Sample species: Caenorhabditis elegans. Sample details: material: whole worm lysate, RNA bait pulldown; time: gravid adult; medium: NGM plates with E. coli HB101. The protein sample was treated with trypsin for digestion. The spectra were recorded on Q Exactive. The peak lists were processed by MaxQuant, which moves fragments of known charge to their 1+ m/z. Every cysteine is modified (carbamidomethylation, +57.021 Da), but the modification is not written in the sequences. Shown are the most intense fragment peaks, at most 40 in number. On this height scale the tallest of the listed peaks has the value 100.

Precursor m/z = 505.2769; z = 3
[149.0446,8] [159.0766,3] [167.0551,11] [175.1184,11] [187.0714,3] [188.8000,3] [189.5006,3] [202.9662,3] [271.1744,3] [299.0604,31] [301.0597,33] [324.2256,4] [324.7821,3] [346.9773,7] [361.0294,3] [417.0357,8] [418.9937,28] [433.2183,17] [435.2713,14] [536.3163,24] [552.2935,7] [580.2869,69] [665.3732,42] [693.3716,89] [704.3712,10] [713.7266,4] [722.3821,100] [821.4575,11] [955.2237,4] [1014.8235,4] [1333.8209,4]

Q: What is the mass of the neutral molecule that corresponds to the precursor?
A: (m/z − 1.00728) × 3 = 1512.809 Da.

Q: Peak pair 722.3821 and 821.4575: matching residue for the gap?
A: Peak-to-peak difference 99.0754; matches valine (V), residue mass 99.0684.

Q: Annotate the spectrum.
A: int. GE-CO 159.0766; y(1)+ 175.1184; int. GE 187.0714; y(2)-NH3+ 271.1744; b(3)+ 433.2183; y(3)+ 435.2713; y(4)+ 536.3163; a(4)+ 552.2935; b(4)+ 580.2869; a(5)+ 665.3732; b(5)+ 693.3716; y(6)-H2O+ 704.3712; y(6)+ 722.3821; y(7)+ 821.4575

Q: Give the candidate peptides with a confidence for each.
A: RFEFLVGETFLR (99%)

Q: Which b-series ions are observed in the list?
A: b3, b4 and b5.

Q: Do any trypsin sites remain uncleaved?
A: Missed after R1; count 1.